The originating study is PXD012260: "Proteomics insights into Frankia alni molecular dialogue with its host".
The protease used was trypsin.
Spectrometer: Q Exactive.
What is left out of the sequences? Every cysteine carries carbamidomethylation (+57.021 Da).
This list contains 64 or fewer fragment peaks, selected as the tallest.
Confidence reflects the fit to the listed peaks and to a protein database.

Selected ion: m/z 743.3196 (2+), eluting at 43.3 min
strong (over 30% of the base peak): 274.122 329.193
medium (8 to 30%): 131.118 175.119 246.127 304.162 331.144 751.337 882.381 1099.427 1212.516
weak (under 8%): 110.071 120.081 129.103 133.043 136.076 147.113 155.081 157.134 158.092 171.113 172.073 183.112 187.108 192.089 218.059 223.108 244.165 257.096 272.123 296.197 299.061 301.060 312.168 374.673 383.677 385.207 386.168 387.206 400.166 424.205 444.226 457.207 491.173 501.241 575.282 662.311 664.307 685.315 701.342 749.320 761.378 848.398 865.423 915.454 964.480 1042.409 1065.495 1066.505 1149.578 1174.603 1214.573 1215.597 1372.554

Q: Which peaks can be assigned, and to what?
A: 133.043 = imm. C(cam) | 136.076 = imm. Y | 155.081 = PG internal | 158.092 = y1-17 | 171.113 = LG internal | 175.119 = y1 | 218.059 = GC internal | 246.127 = a2 | 274.122 = b2 | 312.168 = y3-17 | 329.193 = y3 | 331.144 = CLG internal | 387.206 = b3 | 444.226 = b4 | 491.173 = CLGC internal | 501.241 = y5 | 664.307 = y6 | 751.337 = y7 | 882.381 = y8 | 1042.409 = b9 | 1099.427 = y10 | 1212.516 = y11 | 1372.554 = y12

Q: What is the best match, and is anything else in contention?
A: {"ICLGCMSYGDPGR": "very strong"}

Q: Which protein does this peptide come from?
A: Aldo/keto oxidoreductase, NAD(P)-dependent, related to aryl-alcohol dehydrogenases (FRAAL3972, Q0RIQ3), residues 16 to 28.

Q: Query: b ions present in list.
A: b2, b3, b4 and b9.

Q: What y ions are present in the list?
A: y1, y3, y5, y6, y7, y8, y10, y11 and y12.